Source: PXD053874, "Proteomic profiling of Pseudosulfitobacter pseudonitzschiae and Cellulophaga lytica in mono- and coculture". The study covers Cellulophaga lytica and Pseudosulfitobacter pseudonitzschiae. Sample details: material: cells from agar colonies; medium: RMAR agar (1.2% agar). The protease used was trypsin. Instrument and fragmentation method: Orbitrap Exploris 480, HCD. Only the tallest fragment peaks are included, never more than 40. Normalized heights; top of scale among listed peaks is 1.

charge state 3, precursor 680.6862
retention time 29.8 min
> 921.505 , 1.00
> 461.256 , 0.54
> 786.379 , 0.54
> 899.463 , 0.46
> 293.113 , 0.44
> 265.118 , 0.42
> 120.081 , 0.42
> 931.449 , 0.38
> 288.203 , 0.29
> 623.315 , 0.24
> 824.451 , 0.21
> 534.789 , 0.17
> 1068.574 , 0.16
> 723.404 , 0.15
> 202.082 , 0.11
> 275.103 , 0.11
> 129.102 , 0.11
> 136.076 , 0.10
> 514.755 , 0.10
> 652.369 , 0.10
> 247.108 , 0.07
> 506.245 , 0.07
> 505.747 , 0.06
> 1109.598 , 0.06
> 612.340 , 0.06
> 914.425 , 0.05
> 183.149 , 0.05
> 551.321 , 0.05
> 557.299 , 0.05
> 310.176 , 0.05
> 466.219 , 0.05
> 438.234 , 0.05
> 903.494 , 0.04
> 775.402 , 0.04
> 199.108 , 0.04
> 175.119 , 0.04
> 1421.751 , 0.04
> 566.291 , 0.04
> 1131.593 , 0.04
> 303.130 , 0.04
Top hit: SNTTSKPTNPLLYGYDIR
Confidence: confident
PTMs: none | Elemental formula: C90H142N24O30 | Calculated mass: 2039.0324 Da | Error: +2.2 ppm | Explained intensity: 37% | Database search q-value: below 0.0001 | Species: Cellulophaga lytica
Explained peaks:
> 921.505 , 1.00 = ?
> 461.256 , 0.54 = ?
> 786.379 , 0.54 = y_6
> 899.463 , 0.46 = y_7
> 293.113 , 0.44 = ?
> 265.118 , 0.42 = ?
> 120.081 , 0.42 = ?
> 931.449 , 0.38 = b_9
> 288.203 , 0.29 = y_2
> 623.315 , 0.24 = y_5
> 824.451 , 0.21 = ?
> 534.789 , 0.17 = ?
> 1068.574 , 0.16 = ?
> 723.404 , 0.15 = ?
> 202.082 , 0.11 = b_2
> 275.103 , 0.11 = ?
> 129.102 , 0.11 = ?
> 136.076 , 0.10 = Y immonium
> 514.755 , 0.10 = b_10++
> 652.369 , 0.10 = ?
> 247.108 , 0.07 = ?
> 506.245 , 0.07 = b_10-NH3++
> 505.747 , 0.06 = b_10-H2O++
> 1109.598 , 0.06 = y_9
> 612.340 , 0.06 = ?
> 914.425 , 0.05 = b_9-NH3
> 183.149 , 0.05 = ?
> 551.321 , 0.05 = ?
> 557.299 , 0.05 = ?
> 310.176 , 0.05 = ?
> 466.219 , 0.05 = ?
> 438.234 , 0.05 = ?
> 903.494 , 0.04 = ?
> 775.402 , 0.04 = ?
> 199.108 , 0.04 = ?
> 175.119 , 0.04 = y_1
> 1421.751 , 0.04 = y_12
> 566.291 , 0.04 = y_4
> 1131.593 , 0.04 = ?
> 303.130 , 0.04 = b_3